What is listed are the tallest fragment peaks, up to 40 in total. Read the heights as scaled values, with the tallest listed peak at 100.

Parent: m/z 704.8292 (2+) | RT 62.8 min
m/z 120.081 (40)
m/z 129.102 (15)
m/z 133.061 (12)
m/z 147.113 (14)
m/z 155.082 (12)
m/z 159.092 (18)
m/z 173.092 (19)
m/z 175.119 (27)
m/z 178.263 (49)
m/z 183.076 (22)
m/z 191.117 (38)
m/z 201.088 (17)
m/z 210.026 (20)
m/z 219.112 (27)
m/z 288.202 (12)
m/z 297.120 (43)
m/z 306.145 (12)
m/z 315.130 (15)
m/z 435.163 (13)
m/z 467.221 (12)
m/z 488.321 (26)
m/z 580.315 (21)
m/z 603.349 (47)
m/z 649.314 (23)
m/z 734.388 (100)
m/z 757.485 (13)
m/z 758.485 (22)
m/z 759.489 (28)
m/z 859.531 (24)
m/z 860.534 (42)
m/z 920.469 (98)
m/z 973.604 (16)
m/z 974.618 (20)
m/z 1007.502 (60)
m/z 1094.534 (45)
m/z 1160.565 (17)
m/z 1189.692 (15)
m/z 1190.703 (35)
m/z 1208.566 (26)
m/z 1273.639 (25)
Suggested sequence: EANSSWMDTVIR
Probability: 0.99
Other contenders: none
Mods: none
Theoretical neutral mass: 1407.6453 Da
Precursor mass error: -1.0 ppm
Species: Mus musculus
Precursor neutral mass: 1407.644 Da
Termini: one end was not made by the enzyme
Stretches of unproven order: E1-A2, T9-V10
What each peak is:
175.119	y1+
288.202	y2+
488.321	y4+
603.349	y5+
734.388	y6+
920.469	y7+
1007.502	y8+
1094.534	y9+
1208.566	y10+
201.088	b2+
315.130	b3+
183.076	b2-H2O+
297.120	b3-H2O+
173.092	a2+
159.092	immonium W

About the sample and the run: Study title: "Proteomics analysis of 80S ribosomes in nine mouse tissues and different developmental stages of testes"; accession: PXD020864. The sample was sourced from Mus musculus. Experimental condition: material: kidney; time: adult; extract: 80S ribosome (monosome) proteins. Digestion protease: trypsin. Acquired on Orbitrap Fusion Lumos with HCD.